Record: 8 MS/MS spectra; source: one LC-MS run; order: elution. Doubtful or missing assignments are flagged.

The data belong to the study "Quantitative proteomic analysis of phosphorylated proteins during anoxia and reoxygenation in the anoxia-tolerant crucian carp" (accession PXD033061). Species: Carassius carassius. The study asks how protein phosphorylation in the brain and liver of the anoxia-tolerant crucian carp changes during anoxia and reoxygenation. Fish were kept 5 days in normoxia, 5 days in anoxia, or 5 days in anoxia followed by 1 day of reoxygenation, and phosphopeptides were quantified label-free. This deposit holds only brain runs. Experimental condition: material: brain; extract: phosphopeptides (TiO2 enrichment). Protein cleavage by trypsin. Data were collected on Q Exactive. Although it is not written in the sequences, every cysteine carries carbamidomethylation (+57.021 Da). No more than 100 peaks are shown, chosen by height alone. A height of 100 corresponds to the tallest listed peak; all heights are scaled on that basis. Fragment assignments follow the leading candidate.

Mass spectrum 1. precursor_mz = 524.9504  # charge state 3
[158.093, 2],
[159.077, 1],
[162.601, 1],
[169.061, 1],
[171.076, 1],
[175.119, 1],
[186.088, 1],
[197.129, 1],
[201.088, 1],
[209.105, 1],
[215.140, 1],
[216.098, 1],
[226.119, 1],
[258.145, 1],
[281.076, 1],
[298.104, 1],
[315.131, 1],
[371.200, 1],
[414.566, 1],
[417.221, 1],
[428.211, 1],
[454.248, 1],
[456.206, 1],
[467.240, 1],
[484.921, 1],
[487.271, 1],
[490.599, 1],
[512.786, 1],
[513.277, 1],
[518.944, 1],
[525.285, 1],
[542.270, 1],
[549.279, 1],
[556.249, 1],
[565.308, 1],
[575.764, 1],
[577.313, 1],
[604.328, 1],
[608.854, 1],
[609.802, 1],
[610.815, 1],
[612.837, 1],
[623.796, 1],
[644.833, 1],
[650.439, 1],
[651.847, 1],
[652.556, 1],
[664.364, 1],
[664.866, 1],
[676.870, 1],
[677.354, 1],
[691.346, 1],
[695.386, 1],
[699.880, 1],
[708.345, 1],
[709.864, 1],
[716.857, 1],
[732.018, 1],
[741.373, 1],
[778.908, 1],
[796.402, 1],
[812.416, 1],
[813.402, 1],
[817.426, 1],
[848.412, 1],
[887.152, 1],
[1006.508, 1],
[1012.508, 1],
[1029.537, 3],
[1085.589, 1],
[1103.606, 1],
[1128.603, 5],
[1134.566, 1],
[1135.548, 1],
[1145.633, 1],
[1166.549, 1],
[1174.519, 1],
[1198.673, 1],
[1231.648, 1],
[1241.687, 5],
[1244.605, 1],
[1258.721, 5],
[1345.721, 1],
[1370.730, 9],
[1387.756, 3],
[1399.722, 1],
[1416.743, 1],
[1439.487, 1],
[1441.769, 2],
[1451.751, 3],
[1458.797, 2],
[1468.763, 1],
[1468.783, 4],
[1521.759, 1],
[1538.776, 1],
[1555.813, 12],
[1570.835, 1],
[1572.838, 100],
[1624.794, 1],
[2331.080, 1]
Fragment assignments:
m/z 175.119: y1
m/z 549.279: y4
m/z 417.221: y6 2+
m/z 1145.633: y9
m/z 1258.721: y10
m/z 1387.756: y11
m/z 1458.797: y12
m/z 186.088: b2
m/z 315.131: b3
m/z 428.211: b4
m/z 512.786: b9 2+
m/z 1029.537: y8-NH3
m/z 1128.603: y9-NH3
m/z 1241.687: y10-NH3
m/z 1370.730: y11-NH3
m/z 1441.769: y12-NH3
m/z 169.061: b2-NH3
m/z 298.104: b3-NH3
m/z 1103.606: b10-H2O
m/z 158.093: a2
m/z 518.944: precursor-H2O 3+
m/z 1572.838: precursor
Interpretation: NAEIVGRQRPNYR [90%]

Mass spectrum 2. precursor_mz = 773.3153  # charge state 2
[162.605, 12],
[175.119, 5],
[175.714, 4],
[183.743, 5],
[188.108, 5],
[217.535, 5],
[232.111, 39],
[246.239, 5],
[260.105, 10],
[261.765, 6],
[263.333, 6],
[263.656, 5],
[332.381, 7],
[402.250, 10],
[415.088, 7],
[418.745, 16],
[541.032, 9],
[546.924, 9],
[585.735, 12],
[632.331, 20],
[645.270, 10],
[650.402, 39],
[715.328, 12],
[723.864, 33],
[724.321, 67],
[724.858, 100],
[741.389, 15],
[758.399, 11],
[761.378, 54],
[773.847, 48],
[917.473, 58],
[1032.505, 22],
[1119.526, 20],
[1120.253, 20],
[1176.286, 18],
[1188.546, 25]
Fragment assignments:
m/z 175.119: y1
m/z 402.250: y3
m/z 632.331: y5
m/z 761.378: y6
m/z 917.473: y8
m/z 1032.505: y9
m/z 1119.526: y10
m/z 260.105: b2
m/z 1188.546: y11-H3PO4
m/z 232.111: a2
m/z 724.321: precursor-H3PO4 2+
Interpretation: CVS(ph)SDGVETEQVR [98%]

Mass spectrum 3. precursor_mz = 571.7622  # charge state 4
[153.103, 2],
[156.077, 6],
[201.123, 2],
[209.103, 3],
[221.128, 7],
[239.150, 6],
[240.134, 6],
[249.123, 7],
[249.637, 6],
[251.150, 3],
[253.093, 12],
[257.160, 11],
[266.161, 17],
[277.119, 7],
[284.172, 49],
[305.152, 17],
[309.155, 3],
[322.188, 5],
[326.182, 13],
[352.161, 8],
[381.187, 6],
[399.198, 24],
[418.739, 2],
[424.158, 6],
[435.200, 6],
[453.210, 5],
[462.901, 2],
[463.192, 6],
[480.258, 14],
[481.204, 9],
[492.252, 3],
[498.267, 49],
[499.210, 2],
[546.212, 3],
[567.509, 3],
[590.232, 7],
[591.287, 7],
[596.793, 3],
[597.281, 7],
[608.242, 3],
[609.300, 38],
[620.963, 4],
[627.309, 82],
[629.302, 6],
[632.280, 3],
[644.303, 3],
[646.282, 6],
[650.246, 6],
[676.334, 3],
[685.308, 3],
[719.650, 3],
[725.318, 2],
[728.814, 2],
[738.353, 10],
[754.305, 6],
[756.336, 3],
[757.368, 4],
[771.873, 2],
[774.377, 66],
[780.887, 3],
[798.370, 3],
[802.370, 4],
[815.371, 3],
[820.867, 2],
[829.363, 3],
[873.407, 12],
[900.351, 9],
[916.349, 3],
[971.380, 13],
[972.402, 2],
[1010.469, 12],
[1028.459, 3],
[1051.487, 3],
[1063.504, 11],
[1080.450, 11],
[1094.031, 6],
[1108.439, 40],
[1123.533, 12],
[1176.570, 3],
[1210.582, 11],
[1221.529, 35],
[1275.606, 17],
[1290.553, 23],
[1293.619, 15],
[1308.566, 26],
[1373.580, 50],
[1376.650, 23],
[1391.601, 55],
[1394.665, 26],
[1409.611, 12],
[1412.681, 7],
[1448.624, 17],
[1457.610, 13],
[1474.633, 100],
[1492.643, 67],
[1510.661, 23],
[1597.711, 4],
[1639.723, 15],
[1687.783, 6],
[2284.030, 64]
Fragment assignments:
m/z 284.172: y2
m/z 399.198: y3
m/z 498.267: y4
m/z 249.637: y4 2+
m/z 627.309: y5
m/z 774.377: y6
m/z 1063.504: y9
m/z 757.368: y13 2+
m/z 620.963: y16 3+
m/z 257.160: b2
m/z 424.158: b3
m/z 608.242: b5
m/z 900.351: b7
m/z 971.380: b8
m/z 1108.439: b9
m/z 1221.529: b10
m/z 1308.566: b11
m/z 1409.611: b12
m/z 1510.661: b13
m/z 829.363: b14 2+
m/z 266.161: y2-H2O
m/z 381.187: y3-H2O
m/z 480.258: y4-H2O
m/z 609.300: y5-H2O
m/z 305.152: y5-H2O 2+
m/z 239.150: b2-H2O
m/z 240.134: b2-NH3
m/z 326.182: b3-H3PO4
m/z 590.232: b5-H2O
m/z 802.370: b7-H3PO4
m/z 873.407: b8-H3PO4
m/z 1010.469: b9-H3PO4
m/z 546.212: b9-NH3 2+
m/z 1210.582: b11-H3PO4
m/z 1290.553: b11-H2O
m/z 1391.601: b12-H2O
m/z 1412.681: b13-H3PO4
m/z 1492.643: b13-H2O
m/z 1639.723: b14-H2O
m/z 1080.450: a9
m/z 567.509: precursor-NH3 4+
m/z 2284.030: precursor
m/z 201.123: LS internal
m/z 209.103: AH internal
m/z 221.128: TF-CO internal
m/z 249.123: TF internal
m/z 251.150: HL internal
m/z 253.093: DH internal
m/z 277.119: FE internal
m/z 322.188: AHL internal
m/z 352.161: VDH internal
m/z 481.204: EVDH internal
Interpretation: KQS(ph)PSYEAHLSTTFEVDHK [99%]

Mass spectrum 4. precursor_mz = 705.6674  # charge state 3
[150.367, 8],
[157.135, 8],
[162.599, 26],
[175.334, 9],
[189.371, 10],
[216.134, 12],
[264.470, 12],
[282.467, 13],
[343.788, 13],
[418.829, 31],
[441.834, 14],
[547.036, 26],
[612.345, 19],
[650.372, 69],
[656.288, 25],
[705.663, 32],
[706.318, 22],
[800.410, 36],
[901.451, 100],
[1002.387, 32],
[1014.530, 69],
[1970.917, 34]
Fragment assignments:
m/z 612.345: y6
m/z 800.410: y8
m/z 901.451: y9
m/z 1014.530: y10
m/z 216.134: b2
m/z 1002.387: b9
m/z 705.663: precursor 3+
Interpretation: KSST(ph)NPGSYVLTGMHSGLAK [30%]; alternatively KSS(ph)TNPGSYVLTGMHSGLAK [25%]; alternatively KSSTNPGS(ph)YVLTGMHSGLAK [25%]; alternatively KS(ph)STNPGSYVLTGMHSGLAK [10%]; alternatively anything else [10%]

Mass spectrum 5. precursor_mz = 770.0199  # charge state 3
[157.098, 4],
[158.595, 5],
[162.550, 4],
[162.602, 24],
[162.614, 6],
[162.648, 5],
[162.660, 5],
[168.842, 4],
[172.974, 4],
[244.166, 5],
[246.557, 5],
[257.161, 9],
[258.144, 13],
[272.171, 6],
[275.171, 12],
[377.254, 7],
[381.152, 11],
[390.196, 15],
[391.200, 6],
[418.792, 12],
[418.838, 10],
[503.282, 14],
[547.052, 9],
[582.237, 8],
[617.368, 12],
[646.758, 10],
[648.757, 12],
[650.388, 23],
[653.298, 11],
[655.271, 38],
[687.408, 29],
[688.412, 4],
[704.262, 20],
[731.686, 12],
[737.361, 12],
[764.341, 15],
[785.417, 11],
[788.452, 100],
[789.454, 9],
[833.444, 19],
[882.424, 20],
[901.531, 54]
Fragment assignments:
m/z 275.171: y2
m/z 390.196: y3
m/z 503.282: y4
m/z 687.408: y6
m/z 788.452: y7
m/z 901.531: y8
m/z 381.152: b4
m/z 653.298: b7
m/z 704.262: b14 2+
m/z 257.161: y2-H2O
m/z 258.144: y2-NH3
m/z 655.271: b14-H3PO4 2+
m/z 737.361: precursor-H3PO4 3+
m/z 764.341: precursor-NH3 3+
m/z 391.200: y3 isotope
m/z 688.412: y6 isotope
m/z 789.454: y7 isotope
Interpretation: DGAHGSKS(ph)TEGDGQITAILDQK [45%]; alternatively DGAHGSKST(ph)EGDGQITAILDQK [30%]; alternatively DGAHGS(ph)KSTEGDGQITAILDQK [10%]

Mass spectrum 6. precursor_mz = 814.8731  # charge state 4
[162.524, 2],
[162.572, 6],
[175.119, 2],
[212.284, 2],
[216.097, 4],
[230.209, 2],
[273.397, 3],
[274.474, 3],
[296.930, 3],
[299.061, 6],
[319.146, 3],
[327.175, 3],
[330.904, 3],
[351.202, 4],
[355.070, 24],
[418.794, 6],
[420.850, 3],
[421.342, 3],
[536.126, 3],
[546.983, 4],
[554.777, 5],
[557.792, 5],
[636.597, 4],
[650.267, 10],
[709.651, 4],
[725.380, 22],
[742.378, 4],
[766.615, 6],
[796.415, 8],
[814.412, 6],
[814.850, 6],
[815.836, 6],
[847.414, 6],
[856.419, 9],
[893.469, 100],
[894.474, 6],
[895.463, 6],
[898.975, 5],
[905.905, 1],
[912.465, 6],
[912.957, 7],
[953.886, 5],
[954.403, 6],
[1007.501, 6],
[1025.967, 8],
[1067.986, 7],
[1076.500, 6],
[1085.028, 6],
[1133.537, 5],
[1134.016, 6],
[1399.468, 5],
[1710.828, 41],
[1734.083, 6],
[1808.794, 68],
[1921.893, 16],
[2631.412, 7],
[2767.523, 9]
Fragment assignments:
m/z 351.202: y3
m/z 725.380: y7
m/z 796.415: y8
m/z 893.469: y9
m/z 1007.501: y10
m/z 554.777: y11 2+
m/z 557.792: b10 2+
m/z 953.886: b16 2+
m/z 319.146: b3-H2O
m/z 1808.794: b16-H3PO4
m/z 1921.893: b17-H3PO4
m/z 1025.967: b18-H3PO4 2+
m/z 1076.500: b19-H3PO4 2+
m/z 216.097: TN internal
m/z 894.474: y9 isotope
Interpretation: HAQHLNLSRGT(ph)LS(ph)DSEIETNPATSSVFGK [40%]; alternatively HAQHLNLSRGTLS(ph)DS(ph)EIETNPATSSVFGK [20%]; alternatively HAQHLNLSRGT(ph)LSDS(ph)EIETNPATSSVFGK [15%]; alternatively HAQHLNLS(ph)RGTLS(ph)DSEIETNPATSSVFGK [5%]; alternatively anything else [20%]

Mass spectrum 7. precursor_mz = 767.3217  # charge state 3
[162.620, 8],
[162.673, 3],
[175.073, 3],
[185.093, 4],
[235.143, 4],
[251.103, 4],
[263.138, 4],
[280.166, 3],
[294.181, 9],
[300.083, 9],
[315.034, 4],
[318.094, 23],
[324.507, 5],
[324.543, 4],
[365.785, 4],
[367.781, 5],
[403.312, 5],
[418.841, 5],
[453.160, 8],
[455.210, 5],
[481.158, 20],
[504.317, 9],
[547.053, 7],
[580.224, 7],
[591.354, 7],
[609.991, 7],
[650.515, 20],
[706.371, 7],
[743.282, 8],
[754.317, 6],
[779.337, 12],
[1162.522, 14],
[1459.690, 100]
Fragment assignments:
m/z 294.181: y2
m/z 504.317: y4
m/z 591.354: y5
m/z 706.371: y6
m/z 779.337: y13 2+
m/z 318.094: b3
m/z 481.158: b4
m/z 580.224: b5
m/z 743.282: b6
m/z 1162.522: y10-H3PO4
m/z 1459.690: y13-H3PO4
m/z 300.083: b3-H2O
m/z 175.073: a2
m/z 453.160: a4
m/z 185.093: PS internal
m/z 235.143: YV-CO internal
m/z 263.138: YV internal
Interpretation: DSDYVYPSLES(ph)EEDSPIFK [70%]; alternatively DSDYVYPS(ph)LESEEDSPIFK [25%]

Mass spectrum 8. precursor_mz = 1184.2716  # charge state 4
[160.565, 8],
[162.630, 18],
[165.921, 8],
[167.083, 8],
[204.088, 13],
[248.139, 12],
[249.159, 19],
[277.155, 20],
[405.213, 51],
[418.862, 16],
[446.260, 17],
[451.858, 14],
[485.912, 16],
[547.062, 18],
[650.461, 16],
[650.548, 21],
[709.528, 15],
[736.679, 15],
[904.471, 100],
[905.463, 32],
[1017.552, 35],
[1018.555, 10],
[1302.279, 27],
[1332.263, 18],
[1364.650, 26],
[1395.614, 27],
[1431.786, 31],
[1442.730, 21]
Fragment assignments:
m/z 446.260: y4
m/z 904.471: y9
m/z 1017.552: y10
m/z 1431.786: y14
m/z 277.155: b2
m/z 405.213: b3
m/z 249.159: a2
m/z 1018.555: y10 isotope
Interpretation: IYQFPDCDSDEDEDFKQQDQELKDS(ph)FPFAVIGSNTVVEAK [30%]; alternatively IYQFPDCDS(ph)DEDEDFKQQDQELKDSFPFAVIGSNTVVEAK [25%]; alternatively anything else [45%]